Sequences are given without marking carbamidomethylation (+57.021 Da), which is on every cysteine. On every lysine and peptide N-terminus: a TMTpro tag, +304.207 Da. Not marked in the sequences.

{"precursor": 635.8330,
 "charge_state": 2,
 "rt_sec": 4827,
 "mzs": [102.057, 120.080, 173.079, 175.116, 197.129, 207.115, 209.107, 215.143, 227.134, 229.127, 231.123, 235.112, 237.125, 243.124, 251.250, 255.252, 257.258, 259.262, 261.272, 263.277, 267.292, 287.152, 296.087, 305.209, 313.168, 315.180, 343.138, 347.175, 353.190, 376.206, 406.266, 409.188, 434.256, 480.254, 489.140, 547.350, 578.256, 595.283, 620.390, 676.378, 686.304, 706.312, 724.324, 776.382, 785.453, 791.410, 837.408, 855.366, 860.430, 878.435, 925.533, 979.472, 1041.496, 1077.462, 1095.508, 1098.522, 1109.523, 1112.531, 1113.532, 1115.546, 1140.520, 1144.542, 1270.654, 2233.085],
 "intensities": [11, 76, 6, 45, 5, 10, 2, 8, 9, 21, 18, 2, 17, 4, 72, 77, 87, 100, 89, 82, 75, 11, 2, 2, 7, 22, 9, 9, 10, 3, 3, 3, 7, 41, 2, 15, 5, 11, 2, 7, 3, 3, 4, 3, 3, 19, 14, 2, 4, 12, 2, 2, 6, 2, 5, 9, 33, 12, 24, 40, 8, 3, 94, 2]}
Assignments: {"y1 +R": 175.116, "y4 +SFA": 480.254, "y5 +D": 595.283, "y6 +E": 724.324, "y7 +L": 837.408, "b1 +E": 434.256, "b3 +LE": 676.378, "b4 +D": 791.410, "b5 +S": 878.435, "y2-NH3": 229.127, "y5-NH3": 578.256, "y6-H2O": 706.312, "b5-H2O": 860.430, "a1": 406.266, "precursor": 1270.654, "imm. F": 120.080}
Possible sequences:
  ELEDSFAR (prob. 0.99)
Calculated mass: 1269.6526 Da; Error: -0.9 ppm; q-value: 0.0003; Observed mass: 1269.651 Da

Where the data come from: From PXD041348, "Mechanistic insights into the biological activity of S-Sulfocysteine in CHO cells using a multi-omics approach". The analysed material came from Cricetulus griseus. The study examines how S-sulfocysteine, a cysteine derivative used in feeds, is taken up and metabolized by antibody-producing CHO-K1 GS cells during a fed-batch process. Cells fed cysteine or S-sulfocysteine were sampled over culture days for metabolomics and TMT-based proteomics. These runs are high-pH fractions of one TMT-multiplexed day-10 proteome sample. Experimental condition: run type: fraction series; strain: CHO-K1 GS; material: cells; extract: tryptic peptides, high pH reversed-phase fraction; fraction: fraction 1. The proteins underwent trypsin digestion. Recorded on timsTOF Pro.